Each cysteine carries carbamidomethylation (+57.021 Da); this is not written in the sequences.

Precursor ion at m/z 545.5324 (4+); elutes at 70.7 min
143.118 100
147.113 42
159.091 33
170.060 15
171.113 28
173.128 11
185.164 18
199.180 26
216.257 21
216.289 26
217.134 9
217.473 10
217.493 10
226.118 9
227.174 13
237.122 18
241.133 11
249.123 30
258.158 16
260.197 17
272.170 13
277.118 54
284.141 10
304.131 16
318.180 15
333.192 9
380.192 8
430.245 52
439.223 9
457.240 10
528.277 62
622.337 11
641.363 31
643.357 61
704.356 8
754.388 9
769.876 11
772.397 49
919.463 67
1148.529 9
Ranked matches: {"KQEAAIMDYNRDIEEILK": 0.90}
Modifications: none
Calculated mass: 2178.0991 Da
Share of listed intensity explained: 31%
Protein match: Laminin subunit gamma-1 (LAMC1, F1MD77)
Protein positions: 1566-1583
Species: Bos taurus
Stretches of unproven order: K1-A4, D8-R11, D12-I16
Labelled peaks: b5 = 528.277, y7^2 = 430.245, b7 = 772.397, y1 = 147.113, b6 = 641.363, y2 = 260.197, y12^2 = 769.876, b4 = 457.240, b4-18 = 439.223, b7-18 = 754.388, y11^2 = 704.356

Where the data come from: Sample origin: Bos taurus. Sample conditions: material: anterior pituitary; time: 21 weeks of age. Proteins were subjected to digestion with trypsin. Acquisition: HCD on Q Exactive HF.